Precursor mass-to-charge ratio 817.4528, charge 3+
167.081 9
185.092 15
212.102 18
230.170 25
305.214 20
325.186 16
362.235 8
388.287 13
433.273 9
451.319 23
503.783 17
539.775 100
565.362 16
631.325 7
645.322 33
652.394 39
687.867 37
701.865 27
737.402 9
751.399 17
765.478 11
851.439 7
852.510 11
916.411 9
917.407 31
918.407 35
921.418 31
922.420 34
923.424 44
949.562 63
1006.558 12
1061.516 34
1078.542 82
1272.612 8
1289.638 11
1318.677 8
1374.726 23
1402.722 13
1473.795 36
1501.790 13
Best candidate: [TMTpro]-GASGTREDPNLVPSISNK[TMTpro] (confidence 0.99)
Mods: a TMTpro tag on the N-terminus and a TMTpro tag on K18
Calculated mass: 2449.3422 Da
Intensity explained: 67%
Cleavages seen: 11 of 17
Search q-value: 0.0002
Neutral mass: 2449.337 Da
Peaks accounted for: int. PS-H2O (167.081) | int. PS (185.092) | int. PN (212.102) | cleaved tag (305.214) | int. PNL (325.186) | b1 (362.235) | b2 (433.273) | y1 (451.319) | b8++ (539.775) | y2 (565.362) | b10++ (645.322) | y3 (652.394) | b11++ (701.865) | b12++ (751.399) | y4 (765.478) | y5 (852.510) | y6 (949.562) | b8-NH3 (1061.516) | b8 (1078.542) | b10-NH3 (1272.612) | b10 (1289.638) | a11 (1374.726) | b11 (1402.722) | a12 (1473.795) | b12 (1501.790)

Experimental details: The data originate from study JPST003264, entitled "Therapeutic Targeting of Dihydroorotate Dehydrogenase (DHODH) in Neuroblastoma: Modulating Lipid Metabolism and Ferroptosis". Organism(s): Homo sapiens. Sample conditions: strain: SK-N-BE(2)C; material: cells; medium: DMEM with 10% fetal bovine serum; mixed conditions: Regorafenib vs DMSO vehicle, DHODH shRNA knockdown vs LacZ control; fraction: fraction 7. Peptides were generated by digestion with trypsin. Spectra were recorded on Orbitrap Fusion Lumos using HCD fragmentation.